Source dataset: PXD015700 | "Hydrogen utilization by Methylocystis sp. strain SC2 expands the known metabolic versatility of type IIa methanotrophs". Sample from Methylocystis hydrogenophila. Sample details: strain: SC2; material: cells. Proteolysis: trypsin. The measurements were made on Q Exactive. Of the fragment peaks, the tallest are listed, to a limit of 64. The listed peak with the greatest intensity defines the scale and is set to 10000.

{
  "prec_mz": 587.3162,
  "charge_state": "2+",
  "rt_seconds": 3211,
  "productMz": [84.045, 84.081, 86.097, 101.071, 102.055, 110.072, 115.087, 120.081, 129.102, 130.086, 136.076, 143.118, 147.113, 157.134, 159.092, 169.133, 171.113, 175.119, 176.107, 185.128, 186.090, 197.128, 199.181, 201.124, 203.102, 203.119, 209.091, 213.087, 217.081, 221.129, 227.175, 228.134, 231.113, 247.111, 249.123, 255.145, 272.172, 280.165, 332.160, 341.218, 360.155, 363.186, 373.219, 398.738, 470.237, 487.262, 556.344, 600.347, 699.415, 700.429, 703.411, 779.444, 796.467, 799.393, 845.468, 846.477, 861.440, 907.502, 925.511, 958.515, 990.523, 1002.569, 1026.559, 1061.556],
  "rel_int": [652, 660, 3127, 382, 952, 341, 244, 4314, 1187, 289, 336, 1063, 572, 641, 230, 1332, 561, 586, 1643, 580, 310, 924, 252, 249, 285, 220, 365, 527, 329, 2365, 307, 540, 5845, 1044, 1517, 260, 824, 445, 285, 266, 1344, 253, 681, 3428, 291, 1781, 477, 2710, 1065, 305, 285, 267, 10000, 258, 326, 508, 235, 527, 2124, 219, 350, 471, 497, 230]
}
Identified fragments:
y1 +R: 175.119
y2 +P: 272.172
y3 +T: 373.219
y4 +N: 487.262
y5 +L: 600.347
y6 +V: 699.415
y7 +P: 796.467
y7^2: 398.738
y8 +E: 925.511
y9 +T: 1026.559
b2 +FT: 249.123
y2-NH3: 255.145
y4-NH3: 470.237
y7-NH3: 779.444
y8-H2O: 907.502
b2-H2O: 231.113
b3-H2O: 360.155
a2: 221.129
internal PV-CO: 169.133
internal PV: 197.128
internal LN: 228.134
imm E-H2O: 84.045
imm L/I: 86.097
imm E: 102.055
imm F: 120.081
Putative IDs: {"FTEPVLNTPR": "99%"}
Elemental formula: C53H84N14O16; Theoretical neutral mass: 1172.6190 Da; Precursor error: -1.0 ppm; Explained intensity: 73%; Neutral mass: 1172.618 Da